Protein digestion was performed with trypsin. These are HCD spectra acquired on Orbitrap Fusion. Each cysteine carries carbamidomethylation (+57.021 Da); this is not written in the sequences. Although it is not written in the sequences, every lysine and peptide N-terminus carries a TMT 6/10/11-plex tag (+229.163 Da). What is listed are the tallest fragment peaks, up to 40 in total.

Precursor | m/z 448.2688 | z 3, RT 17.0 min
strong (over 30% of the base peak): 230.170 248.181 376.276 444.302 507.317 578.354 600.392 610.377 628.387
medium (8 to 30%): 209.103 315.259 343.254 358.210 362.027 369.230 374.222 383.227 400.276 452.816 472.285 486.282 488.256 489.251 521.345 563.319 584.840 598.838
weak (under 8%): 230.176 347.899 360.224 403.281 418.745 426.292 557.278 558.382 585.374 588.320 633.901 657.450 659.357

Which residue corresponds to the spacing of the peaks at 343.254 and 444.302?
The gap equals 101.048 and corresponds to threonine (T), which has a residue mass of 101.048.

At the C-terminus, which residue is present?
Lysine, written K.

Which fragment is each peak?
376.276 (y1); 507.317 (y2); 578.354 (y3); 358.210 (y4^2); 343.254 (b1); 444.302 (b2); 628.387 (b4); 383.227 (b5^2); 418.745 (b6^2); 426.292 (b2-H2O); 610.377 (b4-H2O); 374.222 (b5-H2O^2); 315.259 (a1); 600.392 (a4); 209.103 (internal HA); 230.170 (tag ion)

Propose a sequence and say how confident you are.
ITPSHAMK (near certain)

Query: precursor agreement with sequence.
Using the theoretical m/z of 448.2688, one obtains an error of +0.1 ppm.